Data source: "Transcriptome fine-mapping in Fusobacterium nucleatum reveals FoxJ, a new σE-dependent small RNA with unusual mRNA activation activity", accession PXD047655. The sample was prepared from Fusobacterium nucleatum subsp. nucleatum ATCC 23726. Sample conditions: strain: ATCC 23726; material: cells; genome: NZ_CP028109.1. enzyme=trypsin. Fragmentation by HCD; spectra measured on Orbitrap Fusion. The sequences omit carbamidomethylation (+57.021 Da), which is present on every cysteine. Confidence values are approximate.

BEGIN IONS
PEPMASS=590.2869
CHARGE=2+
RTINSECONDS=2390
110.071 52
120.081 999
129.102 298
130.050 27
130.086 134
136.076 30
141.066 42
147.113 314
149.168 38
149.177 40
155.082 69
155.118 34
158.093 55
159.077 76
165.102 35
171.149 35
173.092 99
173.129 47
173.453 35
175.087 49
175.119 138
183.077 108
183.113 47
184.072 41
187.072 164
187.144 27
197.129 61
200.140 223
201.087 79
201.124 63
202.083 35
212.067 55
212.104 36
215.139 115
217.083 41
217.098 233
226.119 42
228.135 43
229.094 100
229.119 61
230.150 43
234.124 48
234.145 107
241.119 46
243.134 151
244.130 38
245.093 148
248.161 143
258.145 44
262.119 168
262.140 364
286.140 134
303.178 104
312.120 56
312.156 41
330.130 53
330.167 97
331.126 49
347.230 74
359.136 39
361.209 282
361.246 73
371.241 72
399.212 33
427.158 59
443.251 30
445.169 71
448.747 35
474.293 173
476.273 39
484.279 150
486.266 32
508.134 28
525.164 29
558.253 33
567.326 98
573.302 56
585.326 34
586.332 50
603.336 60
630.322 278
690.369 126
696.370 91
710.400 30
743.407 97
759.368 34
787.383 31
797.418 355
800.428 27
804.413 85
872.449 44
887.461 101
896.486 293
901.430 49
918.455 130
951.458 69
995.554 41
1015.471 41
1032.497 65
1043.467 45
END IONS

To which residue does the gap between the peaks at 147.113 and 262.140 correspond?
Measured gap 115.027 versus residue mass 115.027: a match to aspartate (D).

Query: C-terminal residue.
K, lysine.

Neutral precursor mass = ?
Mass (neutral) 1178.559 Da, computed as (m/z − 1.00728) × 2.

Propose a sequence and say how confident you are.
FNNNSEIVDK (99%)

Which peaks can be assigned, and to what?
120.081: imm. F
129.102: y1-H2O
130.086: y1-NH3
147.113: y1
234.124: a2
244.130: y2-H2O
245.093: b2-NH3
262.119: b2
262.140: y2
312.156: internal SEI-H2O
330.167: internal SEI
331.126: internal NSE
359.136: b3-NH3
361.209: y3
445.169: internal NNSE
474.293: y4
585.326: y5-H2O
603.336: y5
690.369: y6
787.383: y7-NH3
804.413: y7
901.430: y8-NH3
918.455: y8
1015.471: y9-NH3
1032.497: y9